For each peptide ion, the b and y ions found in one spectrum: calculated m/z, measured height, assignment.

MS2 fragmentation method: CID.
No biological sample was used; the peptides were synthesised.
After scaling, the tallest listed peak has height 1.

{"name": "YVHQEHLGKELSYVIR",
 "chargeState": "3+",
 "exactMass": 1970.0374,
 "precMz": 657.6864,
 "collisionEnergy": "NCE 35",
 "data": [[854.960,1.00,"y14 2+"],[786.431,0.44,"y13 2+"],[637.367,0.33,"y5"],[879.493,0.30,"y7"],[611.304,0.29,"b10 2+"],[750.451,0.27,"y6"],[589.351,0.17,"y10 2+"],[722.401,0.17,"y12 2+"],[400.198,0.17,"b3"],[454.225,0.16,"b7 2+"],[667.846,0.16,"b11 2+"],[546.783,0.15,"b9 2+"],[550.335,0.15,"y4"],[288.203,0.14,"y2"],[907.442,0.12,"b7"],[711.362,0.11,"b12 2+"],[794.358,0.11,"b6"],[532.809,0.11,"y9 2+"],[1064.610,0.08,"y9"],[504.298,0.08,"y8 2+"],[528.257,0.07,"b4"],[440.250,0.07,"y7 2+"],[387.271,0.06,"y3"],[904.494,0.05,"y15 2+"],[842.428,0.04,"b14 2+"],[482.735,0.04,"b8 2+"],[964.464,0.04,"b8"],[792.894,0.04,"b13 2+"],[898.970,0.04,"b15 2+"],[1007.588,0.04,"y8"],[329.153,0.03,"b5 2+"],[263.139,0.02,"b2"],[1092.558,0.02,"b9"],[1177.694,0.01,"y10"],[319.187,0.01,"y5 2+"],[1584.781,0.01,"b13"],[194.139,0.01,"y3 2+"],[1443.795,0.01,"y12"]]}

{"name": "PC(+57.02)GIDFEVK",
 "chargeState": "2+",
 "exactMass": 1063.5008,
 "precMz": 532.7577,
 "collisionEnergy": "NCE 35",
 "data": [[807.425,1.00,"y7"],[522.292,0.49,"y4"],[819.334,0.48,"b7"],[543.223,0.38,"b5"],[967.455,0.33,"y8"],[246.181,0.30,"y2"],[258.091,0.25,"b2"],[637.319,0.16,"y5"],[484.231,0.15,"y8 2+"],[918.403,0.13,"b8"],[428.196,0.12,"b4"],[315.112,0.08,"b3"],[750.403,0.07,"y6"],[690.292,0.04,"b6"],[375.224,0.02,"y3"],[404.216,0.01,"y7 2+"],[319.163,0.01,"y5 2+"]]}

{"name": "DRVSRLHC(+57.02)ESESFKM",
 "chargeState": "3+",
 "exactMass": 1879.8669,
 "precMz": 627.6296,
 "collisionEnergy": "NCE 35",
 "data": [[802.368,1.00,"b13 2+"],[866.415,0.25,"b14 2+"],[728.833,0.22,"b12 2+"],[685.318,0.16,"b11 2+"],[857.371,0.05,"y7"],[577.280,0.05,"b9 2+"],[278.153,0.03,"y2"],[512.254,0.03,"y4"],[805.377,0.03,"y13 2+"],[432.744,0.01,"b7 2+"],[712.326,0.01,"y11 2+"],[425.222,0.01,"y3"],[755.842,0.01,"y12 2+"],[727.421,0.01,"b6"],[458.236,0.01,"b4"],[509.204,0.01,"y8 2+"],[1017.402,0.01,"y8"],[272.135,0.01,"b2"],[641.296,0.01,"y5"],[371.204,0.01,"b3"],[1154.460,0.01,"y9"],[307.672,0.01,"b5 2+"],[864.480,0.01,"b7"],[364.214,0.01,"b6 2+"],[364.668,0.01,"y6 2+"],[429.189,0.01,"y7 2+"],[883.427,0.01,"y14 2+"],[634.276,0.01,"y10 2+"],[1267.545,0.01,"y10"],[213.114,0.01,"y3 2+"],[1024.510,0.01,"b8"],[186.106,0.01,"b3 2+"],[321.152,0.01,"y5 2+"],[1153.553,0.01,"b9"],[1240.585,0.01,"b10"]]}